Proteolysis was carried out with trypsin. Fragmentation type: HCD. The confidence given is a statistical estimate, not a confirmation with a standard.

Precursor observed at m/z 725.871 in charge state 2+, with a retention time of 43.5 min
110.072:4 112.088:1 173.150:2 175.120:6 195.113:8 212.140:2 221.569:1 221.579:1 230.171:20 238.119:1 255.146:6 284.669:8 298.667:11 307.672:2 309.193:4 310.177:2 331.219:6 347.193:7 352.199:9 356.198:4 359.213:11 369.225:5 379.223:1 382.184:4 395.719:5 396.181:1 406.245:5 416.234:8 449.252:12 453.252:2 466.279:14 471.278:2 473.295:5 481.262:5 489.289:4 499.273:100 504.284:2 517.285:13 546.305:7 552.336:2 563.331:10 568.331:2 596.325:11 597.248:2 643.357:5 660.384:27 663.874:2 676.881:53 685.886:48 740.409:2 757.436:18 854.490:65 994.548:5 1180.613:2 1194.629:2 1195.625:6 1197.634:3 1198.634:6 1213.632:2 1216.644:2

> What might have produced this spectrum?
- [+229.1629]-EGT[+79.9663]PPPPPPPR, 99%

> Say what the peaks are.
y1 175.120, y3 369.225, y4 466.279, y5 563.331, y6 660.384, y7 757.436, y7++ 379.223, y8 854.490, b1 359.213, b2 416.234, b3 597.248, y2-NH3 255.146, y3-NH3 352.199, y4-NH3 449.252, y5-NH3 546.305, y6-NH3 643.357, y7-NH3 740.409, y10-H3PO4 994.548, b3-H3PO4 499.273, b4-H3PO4 596.325, a1 331.219, parent-H3PO4++ 676.881, int PP 195.113, immonium R-NH3 112.088, intact tag 230.171

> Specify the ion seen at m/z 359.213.
m/z 359.213 is labelled b1, which refers to the first residue (E), charge 1+.

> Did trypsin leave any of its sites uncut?
It has none.

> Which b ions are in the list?
b1, b2 and b3.

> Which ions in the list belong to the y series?
y1, y3, y4, y5, y6, y7 and y8.